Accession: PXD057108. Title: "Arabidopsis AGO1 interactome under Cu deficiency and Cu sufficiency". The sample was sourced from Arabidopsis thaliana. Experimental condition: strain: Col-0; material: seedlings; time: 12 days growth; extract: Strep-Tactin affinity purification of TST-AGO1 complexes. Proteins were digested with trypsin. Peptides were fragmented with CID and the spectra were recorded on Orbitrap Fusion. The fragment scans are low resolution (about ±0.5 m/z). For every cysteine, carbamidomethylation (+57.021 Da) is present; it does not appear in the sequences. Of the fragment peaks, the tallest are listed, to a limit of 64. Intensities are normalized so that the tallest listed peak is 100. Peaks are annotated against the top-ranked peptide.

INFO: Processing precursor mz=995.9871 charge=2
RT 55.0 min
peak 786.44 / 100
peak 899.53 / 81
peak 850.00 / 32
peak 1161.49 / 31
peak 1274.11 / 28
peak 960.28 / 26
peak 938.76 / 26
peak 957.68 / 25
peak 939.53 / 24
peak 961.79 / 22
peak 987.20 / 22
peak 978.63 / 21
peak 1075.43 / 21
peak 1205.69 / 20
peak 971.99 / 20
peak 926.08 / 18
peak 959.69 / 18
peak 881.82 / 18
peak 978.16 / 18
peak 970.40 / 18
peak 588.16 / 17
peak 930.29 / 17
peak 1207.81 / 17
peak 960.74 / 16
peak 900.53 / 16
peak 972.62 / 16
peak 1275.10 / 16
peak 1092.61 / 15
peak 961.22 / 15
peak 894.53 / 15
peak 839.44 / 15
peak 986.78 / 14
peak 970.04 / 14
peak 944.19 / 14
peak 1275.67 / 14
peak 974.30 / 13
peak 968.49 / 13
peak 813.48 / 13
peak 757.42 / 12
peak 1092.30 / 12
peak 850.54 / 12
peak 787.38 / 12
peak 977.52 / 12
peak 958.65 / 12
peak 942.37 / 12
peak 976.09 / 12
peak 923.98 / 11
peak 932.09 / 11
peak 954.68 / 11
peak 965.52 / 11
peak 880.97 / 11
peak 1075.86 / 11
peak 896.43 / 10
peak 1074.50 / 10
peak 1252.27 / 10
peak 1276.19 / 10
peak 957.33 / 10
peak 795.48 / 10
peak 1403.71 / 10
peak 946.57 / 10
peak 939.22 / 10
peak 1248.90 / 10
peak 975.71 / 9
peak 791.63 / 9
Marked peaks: 786.44: y7 | 787.38: y7 M+1 | 813.48: b8-NH3 | 839.44: y15^2 | 899.53: y8 | 900.53: y8 M+1 | 932.09: y17^2 | 987.20: prec-H2O^2 | 1092.61: b10 | 1161.49: y10 | 1205.69: b11 | 1403.71: b13
ID: QANPSFNAYVLPTPNDSR [0.90]
Mods: none | Calculated mass: 1989.9545 Da | Explained intensity: 30% | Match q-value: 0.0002 | Neutral mass: 1989.960 Da